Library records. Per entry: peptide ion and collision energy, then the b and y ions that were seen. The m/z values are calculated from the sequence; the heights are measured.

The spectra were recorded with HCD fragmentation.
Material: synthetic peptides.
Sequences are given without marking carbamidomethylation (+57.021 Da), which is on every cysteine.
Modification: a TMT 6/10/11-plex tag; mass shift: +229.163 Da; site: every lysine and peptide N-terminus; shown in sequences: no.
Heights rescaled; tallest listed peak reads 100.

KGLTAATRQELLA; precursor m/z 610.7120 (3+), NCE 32
[203.14 57] (y2)
[294.22 33] (b1++)
[322.73 33] (b2++)
[379.27 100] (b3++)
[429.79 70] (b4++)
[465.31 50] (b5++)
[500.83 60] (b6++)
[551.36 40] (b7++)
[629.41 37] (b8++)
[693.44 7] (b9++)
[729.43 7] (y6)
[757.96 57] (b10++)
[814.50 70] (b11++)
[830.47 17] (y7)
[871.04 7] (b12++)
[901.51 20] (y8)
[972.55 23] (y9)
[1073.59 33] (y10)
[1186.68 7] (y11)
[1243.70 13] (y12)

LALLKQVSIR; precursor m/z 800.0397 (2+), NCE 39
[175.12 58] (y1)
[288.20 10] (y2)
[343.25 100] (b1)
[375.24 10] (y3)
[414.29 56] (b2)
[474.30 5] (y4)
[499.36 13] (b5++)
[527.38 36] (b3)
[563.39 21] (b6++)
[602.36 10] (y5)
[612.93 24] (b7++)
[628.92 10] (y9++)
[640.46 18] (b4)
[656.44 33] (b8++)
[712.98 14] (b9++)
[959.62 13] (y6)
[1072.70 21] (y7)
[1125.78 4] (b6)
[1185.79 15] (y8)
[1256.83 30] (y9)
[1424.96 13] (b9)

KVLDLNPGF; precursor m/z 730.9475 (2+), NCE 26
[320.16 52] (y3)
[434.20 5] (y4)
[457.81 27] (b4++)
[514.35 9] (b5++)
[571.37 100] (b6++)
[587.43 3] (b1)
[619.90 13] (b7++)
[648.41 37] (b8++)
[686.50 2] (b2)
[799.58 3] (b3)
[914.61 10] (b4)
[1027.69 9] (b5)
[1141.73 57] (b6)

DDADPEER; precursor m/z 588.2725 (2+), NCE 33
[175.12 11] (y1)
[304.16 23] (y2)
[345.20 4] (b1)
[460.22 8] (b2)
[530.26 93] (y4)
[531.26 20] (b3)
[645.28 4] (y5)
[646.29 100] (b4)
[716.32 4] (y6)
[831.35 2] (y7)
[872.38 13] (b6)
[1001.43 5] (b7)